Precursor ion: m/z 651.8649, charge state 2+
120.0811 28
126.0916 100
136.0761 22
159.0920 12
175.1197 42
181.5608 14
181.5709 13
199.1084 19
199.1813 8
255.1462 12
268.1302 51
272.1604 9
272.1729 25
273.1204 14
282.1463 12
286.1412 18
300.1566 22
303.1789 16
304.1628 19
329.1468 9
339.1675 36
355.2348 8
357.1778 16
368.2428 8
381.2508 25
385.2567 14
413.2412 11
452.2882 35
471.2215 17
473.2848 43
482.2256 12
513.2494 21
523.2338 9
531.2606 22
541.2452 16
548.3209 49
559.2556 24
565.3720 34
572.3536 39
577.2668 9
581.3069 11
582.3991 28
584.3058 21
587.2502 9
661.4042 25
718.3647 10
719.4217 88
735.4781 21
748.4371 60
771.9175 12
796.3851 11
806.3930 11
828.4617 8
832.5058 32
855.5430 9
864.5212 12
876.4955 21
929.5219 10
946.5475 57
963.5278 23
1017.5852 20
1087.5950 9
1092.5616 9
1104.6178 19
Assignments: 126.09: Imm-K(ac)-17, 719.42: y5, 946.55: y7, 268.13: b3-18, 473.28: y3, 175.12: y1, 572.35: y4, 339.17: b4-18, 832.51: y6, 120.08: Imm-F, 584.31: b6, 1017.59: y8, 1104.62: y9, 199.11: b2, 286.14: b3, 471.22: b5, 357.18: b4, 303.18: y2, 273.12: int(SAN), 929.52: y7-17, 1087.60: y9-17
Rank 1: [Acetyl]-GVSANLFVK[Acetyl]QR
Reliability: 99%
Modified residues: acetylation on the N-terminus and acetylation on K9
Formula: C58H95N17O17
Error: +4.6 ppm
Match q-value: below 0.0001
Taxon: Saccharomyces cerevisiae
Precursor neutral mass: 1301.715 Da
Order not shown by the fragments: G1-V2

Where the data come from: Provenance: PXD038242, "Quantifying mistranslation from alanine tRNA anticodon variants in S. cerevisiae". The sample was prepared from Saccharomyces cerevisiae. Recorded for this sample: material: cells; medium: medium lacking leucine and uracil. The digesting enzyme was trypsin. Peptides were fragmented with HCD and the spectra were recorded on Orbitrap Eclipse.